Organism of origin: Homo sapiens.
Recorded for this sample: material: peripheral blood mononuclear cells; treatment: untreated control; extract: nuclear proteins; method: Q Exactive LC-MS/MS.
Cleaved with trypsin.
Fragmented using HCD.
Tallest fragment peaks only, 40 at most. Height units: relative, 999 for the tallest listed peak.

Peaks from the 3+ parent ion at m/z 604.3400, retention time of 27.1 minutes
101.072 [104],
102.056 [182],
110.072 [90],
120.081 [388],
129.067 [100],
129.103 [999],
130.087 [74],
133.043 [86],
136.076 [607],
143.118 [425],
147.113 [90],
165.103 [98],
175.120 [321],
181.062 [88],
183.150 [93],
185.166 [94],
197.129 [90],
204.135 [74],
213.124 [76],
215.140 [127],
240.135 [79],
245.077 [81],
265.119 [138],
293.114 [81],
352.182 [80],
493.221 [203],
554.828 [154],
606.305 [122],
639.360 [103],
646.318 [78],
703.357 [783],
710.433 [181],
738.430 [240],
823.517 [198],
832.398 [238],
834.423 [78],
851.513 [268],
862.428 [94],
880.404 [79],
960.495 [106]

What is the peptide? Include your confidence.
RPGQVTVLKEPLSC[Carbamidomethyl]AR - 0.99

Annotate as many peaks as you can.
mz,ion
703.357,y6
175.120,y1
851.513,b8
738.430,b7
832.398,y7
493.221,y4
823.517,a8
102.056,imm E
710.433,a7
554.828,b10 2+
606.305,y5
960.495,y8
101.072,imm Q
639.360,b6
133.043,imm C(cam)
352.182,y6 2+

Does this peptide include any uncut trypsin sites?
1 missed: after K9.

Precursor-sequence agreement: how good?
Theory gives m/z 604.3367; the error is then +5.4 ppm.